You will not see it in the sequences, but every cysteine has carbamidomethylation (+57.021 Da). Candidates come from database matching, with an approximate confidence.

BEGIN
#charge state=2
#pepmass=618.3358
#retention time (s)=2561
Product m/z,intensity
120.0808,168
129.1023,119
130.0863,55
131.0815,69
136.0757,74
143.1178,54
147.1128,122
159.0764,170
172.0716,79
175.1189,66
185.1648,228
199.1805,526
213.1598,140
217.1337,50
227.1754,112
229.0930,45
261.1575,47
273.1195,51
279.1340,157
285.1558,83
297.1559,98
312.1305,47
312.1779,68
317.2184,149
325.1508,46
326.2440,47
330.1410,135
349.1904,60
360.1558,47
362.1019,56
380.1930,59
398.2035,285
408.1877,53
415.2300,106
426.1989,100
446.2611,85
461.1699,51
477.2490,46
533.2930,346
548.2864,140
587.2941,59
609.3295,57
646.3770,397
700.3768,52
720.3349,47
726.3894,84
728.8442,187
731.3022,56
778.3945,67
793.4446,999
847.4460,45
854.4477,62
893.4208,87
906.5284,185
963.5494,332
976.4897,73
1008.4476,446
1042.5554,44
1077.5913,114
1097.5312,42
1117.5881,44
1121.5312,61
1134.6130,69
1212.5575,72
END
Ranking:
1. TGNGLFLSEGLK (confidence 99%)
Chemical formula: C55H90N14O18 | Calculated monoisotopic mass: 1234.6558 Da | Matched intensity: 50% | Bonds covered: 10 of 11 | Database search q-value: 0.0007 | Protein: Alpha-1-antitrypsin (SERPINA1, P01009) | Species: Homo sapiens | Observed mass: 1234.657 Da | Cleavage: one end was not made by the enzyme
Assignments:
793.4446,y7
646.3770,y6
533.2930,y5
963.5494,y9
906.5284,y8
159.0764,b2
120.0808,imm F
317.2184,y3
330.1410,b4
147.1128,y1
129.1023,y1-H2O
1077.5913,y10
426.1989,b5-NH3
446.2611,y4
285.1558,int NGL
172.0716,int GN
131.0815,a2
1134.6130,y11
609.3295,precursor-H2O^2
130.0863,y1-NH3
273.1195,b3
261.1575,int LF
312.1305,b4-H2O
229.0930,int GNG
1117.5881,y11-NH3

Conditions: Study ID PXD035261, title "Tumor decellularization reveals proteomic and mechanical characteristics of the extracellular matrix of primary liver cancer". Derived from Homo sapiens. Proteolytic enzyme: trypsin. Instrument: Orbitrap Fusion Lumos; fragmentation: HCD.